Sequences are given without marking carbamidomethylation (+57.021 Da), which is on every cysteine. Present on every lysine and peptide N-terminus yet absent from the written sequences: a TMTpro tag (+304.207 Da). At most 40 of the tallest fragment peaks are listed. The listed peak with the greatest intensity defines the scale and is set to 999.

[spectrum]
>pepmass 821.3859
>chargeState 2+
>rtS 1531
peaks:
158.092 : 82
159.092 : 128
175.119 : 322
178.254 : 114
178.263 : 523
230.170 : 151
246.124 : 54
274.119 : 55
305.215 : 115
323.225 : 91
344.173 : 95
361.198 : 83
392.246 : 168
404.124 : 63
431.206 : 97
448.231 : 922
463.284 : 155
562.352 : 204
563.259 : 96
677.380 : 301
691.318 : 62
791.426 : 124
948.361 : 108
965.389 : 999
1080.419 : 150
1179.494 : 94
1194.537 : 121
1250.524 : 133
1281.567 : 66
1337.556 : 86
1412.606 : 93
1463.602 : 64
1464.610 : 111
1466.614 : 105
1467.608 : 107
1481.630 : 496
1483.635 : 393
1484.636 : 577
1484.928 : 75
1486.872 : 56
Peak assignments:
y(1) 175.12
y(2) 361.20
y(3) 448.23
y(4) 563.26
y(5) 691.32
y(7) 965.39
y(8) 1080.42
y(9) 1179.49
y(10) 1250.52
b(1) 392.25
b(2) 463.28
b(3) 562.35
b(4) 677.38
b(5) 791.43
b(8) 1194.54
b(9) 1281.57
y(1)-NH3 158.09
y(2)-NH3 344.17
y(3)-NH3 431.21
y(7)-NH3 948.36
SW-CO internal 246.12
SW internal 274.12
CQD internal 404.12
immonium W 159.09
intact tag 305.22
Rank 1: SAVDNCQDSWR
Certainty: 99%
Alternative assignments: none close
Modified residues: only the fixed ones | Chemical formula: C61[13C]7H105N19[15N]2O24S | Theoretical neutral mass: 1640.7538 Da | Error: +2.1 ppm | Matched intensity: 61% | Cleavages seen: 10 of 10 | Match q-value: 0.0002 | From protein: 6-phosphogluconate dehydrogenase, decarboxylating (Pgd, Q9DCD0) | Organism: Mus musculus | Neutral mass: 1640.757 Da | Order not fixed by the main ion series: none

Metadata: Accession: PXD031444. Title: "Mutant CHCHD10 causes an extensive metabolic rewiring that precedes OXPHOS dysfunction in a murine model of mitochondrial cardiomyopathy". Organism(s): Mus musculus. Experimental condition: material: heart. Peptides were produced with trypsin as the protease. Instrument used: Orbitrap Fusion Lumos. Fragmentation used: HCD.